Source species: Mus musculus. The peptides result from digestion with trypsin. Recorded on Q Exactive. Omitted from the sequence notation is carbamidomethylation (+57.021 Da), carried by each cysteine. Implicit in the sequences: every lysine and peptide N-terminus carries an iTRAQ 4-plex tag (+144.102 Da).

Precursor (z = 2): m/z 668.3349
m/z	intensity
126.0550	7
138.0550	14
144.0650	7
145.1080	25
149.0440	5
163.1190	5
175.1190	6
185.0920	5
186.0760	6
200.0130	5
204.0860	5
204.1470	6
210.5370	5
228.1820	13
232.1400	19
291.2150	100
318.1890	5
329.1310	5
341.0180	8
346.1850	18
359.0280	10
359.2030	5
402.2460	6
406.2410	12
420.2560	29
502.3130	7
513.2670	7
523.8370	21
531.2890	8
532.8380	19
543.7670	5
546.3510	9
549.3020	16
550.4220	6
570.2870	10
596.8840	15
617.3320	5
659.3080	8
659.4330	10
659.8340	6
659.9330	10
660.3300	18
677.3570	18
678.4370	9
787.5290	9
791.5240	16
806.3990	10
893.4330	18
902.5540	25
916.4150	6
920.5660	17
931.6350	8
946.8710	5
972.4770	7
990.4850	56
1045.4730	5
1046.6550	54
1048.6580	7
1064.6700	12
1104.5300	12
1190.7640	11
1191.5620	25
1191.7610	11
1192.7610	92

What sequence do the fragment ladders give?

From precursor m/z 668.3349 and charge 2+, the neutral mass comes to 1334.655 Da.

The y ions, taken from the C-terminus, build up from water plus a proton (19.018):
y1 291.2150: +272.1972 = K(+144.10)
y2 420.2560: +129.0410 = E
y3 549.3020: +129.0460 = E
y4 677.3570: +128.0550 = Q
y5 806.3990: +129.0420 = E
y6 893.4330: +87.0340 = S
y7 990.4850: +97.0520 = P
y8 1104.5300: +114.0450 = N
Remainder from the last y ion to MH+: 231.13 = S with the terminal +144.10

b ions in order from the N-terminus, measured from a proton (1.007):
b1 232.1400: +231.1327 = S with the terminal +144.10
b2 346.1850: +114.0450 = N
b 659.3080: +313.1230 = an unresolved gap
b 916.4150: +257.1070 = a gap, perhaps A + W, or E + Q
From the last b ion to the whole peptide (MH+, less water): 401.24 = a gap, perhaps E + K(+144.10)

Sequence matched: SNPSEQEEK (theoretical mass 1334.656 Da).

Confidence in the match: very strong
Identified fragments:
  291.22 y1
  420.26 y2
  549.30 y3
  677.36 y4
  806.40 y5
  893.43 y6
  990.49 y7
  1104.53 y8
  232.14 b1
  346.19 b2
  659.31 b5
  916.42 b7
  402.25 y2-H2O
  531.29 y3-H2O
  660.33 y4-NH3
  972.48 y7-H2O
  543.77 y8-H2O++
  204.15 a1
  318.19 a2
  145.11 whole tag